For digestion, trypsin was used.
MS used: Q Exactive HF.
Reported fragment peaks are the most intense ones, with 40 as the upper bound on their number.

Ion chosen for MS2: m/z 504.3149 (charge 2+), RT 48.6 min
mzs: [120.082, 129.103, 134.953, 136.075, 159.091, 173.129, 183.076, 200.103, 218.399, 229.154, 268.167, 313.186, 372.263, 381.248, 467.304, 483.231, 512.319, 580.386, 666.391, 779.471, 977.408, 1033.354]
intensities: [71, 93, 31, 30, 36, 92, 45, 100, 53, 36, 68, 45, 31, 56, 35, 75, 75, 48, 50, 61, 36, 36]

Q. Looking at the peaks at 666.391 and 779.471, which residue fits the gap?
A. A gap of 113.080 fits leucine or isoleucine (L/I), residue mass 113.084.

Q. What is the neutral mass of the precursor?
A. Computed: 1006.615 Da. Method: (m/z − 1.00728) × 2.

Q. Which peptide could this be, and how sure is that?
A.
1) AQLKAPGILP | 90%
2) AQIKAPGILP | 5%

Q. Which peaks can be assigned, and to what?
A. b2-NH3 (183.076), b2 (200.103), y2 (229.154), internal-PGI (268.167), b3 (313.186), y4-H2O (381.248), b5 (512.319), b7 (666.391), b8 (779.471)

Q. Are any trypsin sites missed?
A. The number of missed sites is 1: after K4.

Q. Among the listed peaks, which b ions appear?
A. b2, b3, b5, b7 and b8.